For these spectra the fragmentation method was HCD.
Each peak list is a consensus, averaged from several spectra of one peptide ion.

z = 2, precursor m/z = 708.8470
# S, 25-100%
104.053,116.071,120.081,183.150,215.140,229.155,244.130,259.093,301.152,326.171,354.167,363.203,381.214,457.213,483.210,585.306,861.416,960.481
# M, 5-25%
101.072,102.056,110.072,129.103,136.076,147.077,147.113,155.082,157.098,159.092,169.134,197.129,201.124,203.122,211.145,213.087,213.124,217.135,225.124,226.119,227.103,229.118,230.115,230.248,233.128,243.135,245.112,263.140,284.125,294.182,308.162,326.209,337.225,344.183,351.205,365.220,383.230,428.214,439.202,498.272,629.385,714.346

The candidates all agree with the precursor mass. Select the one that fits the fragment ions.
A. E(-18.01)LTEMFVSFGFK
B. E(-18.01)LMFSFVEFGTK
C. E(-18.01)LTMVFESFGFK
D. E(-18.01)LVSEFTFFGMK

(C)
The b and y ion matches total 7 for A, 2 for B, 11 for C and 3 for D.

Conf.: 99%
Annotated peaks:
imm(E)	102.06
imm(M)	104.05
imm(F)	120.08
y_1-18	129.10
y_1	147.11
a_2	197.13
b_2	225.12
y_2	294.18
b_3-18	308.16
b_3	326.17
y_3	351.21
b_4-18	439.20
b_4	457.21
y_4	498.27
y_5	585.31
y_6	714.35
y_7	861.42
y_8	960.48